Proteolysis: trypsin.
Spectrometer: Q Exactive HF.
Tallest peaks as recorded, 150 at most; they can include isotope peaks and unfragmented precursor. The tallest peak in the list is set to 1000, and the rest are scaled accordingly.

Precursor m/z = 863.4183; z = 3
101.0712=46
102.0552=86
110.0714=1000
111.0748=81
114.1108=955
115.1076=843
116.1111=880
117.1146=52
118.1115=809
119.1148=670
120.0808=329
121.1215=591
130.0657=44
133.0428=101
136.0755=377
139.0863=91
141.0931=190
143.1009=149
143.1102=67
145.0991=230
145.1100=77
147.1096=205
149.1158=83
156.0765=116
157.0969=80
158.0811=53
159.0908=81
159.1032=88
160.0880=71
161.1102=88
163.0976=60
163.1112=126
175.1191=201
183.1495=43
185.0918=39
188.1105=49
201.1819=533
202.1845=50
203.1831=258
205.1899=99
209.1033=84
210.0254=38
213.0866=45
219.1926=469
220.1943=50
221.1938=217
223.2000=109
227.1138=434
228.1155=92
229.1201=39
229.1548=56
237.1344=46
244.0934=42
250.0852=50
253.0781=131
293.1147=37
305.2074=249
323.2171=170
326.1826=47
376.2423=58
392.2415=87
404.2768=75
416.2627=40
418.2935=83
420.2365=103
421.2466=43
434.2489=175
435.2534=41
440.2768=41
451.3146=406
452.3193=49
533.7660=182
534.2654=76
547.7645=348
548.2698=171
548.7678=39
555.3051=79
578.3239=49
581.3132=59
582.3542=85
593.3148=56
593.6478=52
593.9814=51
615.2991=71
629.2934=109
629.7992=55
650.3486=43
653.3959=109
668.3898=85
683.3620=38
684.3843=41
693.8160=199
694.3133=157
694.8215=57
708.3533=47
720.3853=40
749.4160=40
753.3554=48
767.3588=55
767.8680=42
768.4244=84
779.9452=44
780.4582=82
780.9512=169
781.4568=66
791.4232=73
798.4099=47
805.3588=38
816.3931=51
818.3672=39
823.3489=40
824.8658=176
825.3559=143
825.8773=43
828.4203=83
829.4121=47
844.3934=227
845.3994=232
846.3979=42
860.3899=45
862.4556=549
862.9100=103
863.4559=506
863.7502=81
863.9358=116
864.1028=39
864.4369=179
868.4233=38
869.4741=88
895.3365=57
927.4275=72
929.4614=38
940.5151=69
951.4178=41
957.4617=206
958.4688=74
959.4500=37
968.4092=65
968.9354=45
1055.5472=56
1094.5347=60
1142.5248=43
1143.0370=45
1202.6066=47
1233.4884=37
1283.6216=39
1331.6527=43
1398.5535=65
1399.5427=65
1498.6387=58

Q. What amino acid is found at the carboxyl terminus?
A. K = lysine.

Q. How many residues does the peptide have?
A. The peptide is 16 residues long.

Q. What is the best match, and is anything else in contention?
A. [iTRAQ8plex]-SYLC[Carbamidomethyl]EHYEFDATDAMK[iTRAQ8plex]
Chance of being right: 0.99

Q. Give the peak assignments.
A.
110.0714  imm. H
114.1108  reporter
116.1111  reporter
115.1076  reporter
118.1115  reporter
119.1148  reporter
121.1215  reporter
451.3146  y1
136.0755  imm. Y
547.7645  b6 2+
957.4617  b5
693.8160  b8 2+
824.8658  b10 2+
548.2698  b6 2+ isotope
694.3133  b8 2+ isotope
629.2934  b7 2+
653.3959  y3
133.0428  imm. C(cam)
869.4741  y5
392.2415  b1
102.0552  imm. E
582.3542  y2
668.3898  b3
768.4244  y4
828.4203  b4
111.0748  imm. H isotope
555.3051  b2
958.4688  b5 isotope
940.5151  y6
968.4092  b13 2+
1094.5347  b6
1055.5472  y7
629.7992  b7 2+ isotope
767.3588  b9 2+
117.1146  reporter
816.3931  y11 2+
452.3193  y1 isotope
1202.6066  y8
860.3899  b11 2+
1331.6527  y9
548.7678  b6 2+ 2nd isotope

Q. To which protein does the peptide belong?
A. Elongation factor 2 (C7M84_017234, A0A423SKS4), residues 621 to 636; number of other genes with the same peptide: 1.